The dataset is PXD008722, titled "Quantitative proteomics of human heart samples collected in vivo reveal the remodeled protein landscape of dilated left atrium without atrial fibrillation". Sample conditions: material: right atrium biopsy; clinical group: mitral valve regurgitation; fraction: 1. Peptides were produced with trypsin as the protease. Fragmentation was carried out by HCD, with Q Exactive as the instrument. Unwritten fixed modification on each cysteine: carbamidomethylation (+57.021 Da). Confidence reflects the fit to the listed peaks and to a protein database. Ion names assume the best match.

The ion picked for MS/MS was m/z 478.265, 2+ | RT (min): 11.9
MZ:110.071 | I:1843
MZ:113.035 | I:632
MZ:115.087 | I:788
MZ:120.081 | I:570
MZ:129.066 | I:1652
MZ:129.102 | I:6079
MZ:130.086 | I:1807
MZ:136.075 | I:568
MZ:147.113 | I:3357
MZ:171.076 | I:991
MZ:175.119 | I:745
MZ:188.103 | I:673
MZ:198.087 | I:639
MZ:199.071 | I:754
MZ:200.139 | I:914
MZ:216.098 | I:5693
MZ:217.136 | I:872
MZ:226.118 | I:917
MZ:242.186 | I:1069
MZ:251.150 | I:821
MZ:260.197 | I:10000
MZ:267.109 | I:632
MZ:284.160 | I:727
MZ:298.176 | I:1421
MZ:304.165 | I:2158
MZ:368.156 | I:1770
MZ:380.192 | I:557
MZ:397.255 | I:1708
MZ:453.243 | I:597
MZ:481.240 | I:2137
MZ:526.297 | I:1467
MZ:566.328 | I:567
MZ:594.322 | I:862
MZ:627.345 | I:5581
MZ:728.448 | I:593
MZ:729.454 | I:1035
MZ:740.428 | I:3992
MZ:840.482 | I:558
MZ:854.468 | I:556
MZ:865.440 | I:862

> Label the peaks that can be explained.
260.20	y2
129.10	y1-H2O
216.10	b2
627.35	y5
740.43	y6
147.11	y1
481.24	int(ITEH)
110.07	immonium H
130.09	y1-NH3
368.16	int(TEH)
397.26	y3
526.30	y4
242.19	y2-H2O
251.15	int(HI)
199.07	b2-NH3
188.10	a2
198.09	b2-H2O
267.11	int(EH)
380.19	int(EHI)
854.47	y7

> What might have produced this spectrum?
* TNITEHIK 0.99

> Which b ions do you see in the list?
b2.

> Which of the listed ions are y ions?
y1, y2, y3, y4, y5, y6 and y7.

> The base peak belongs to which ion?
m/z 260.197, ion y2, the last 2 residues (IK), charge 1+.

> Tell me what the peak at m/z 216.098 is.
m/z 216.098 is labelled b2, which refers to the first 2 residues (TN), charge 1+.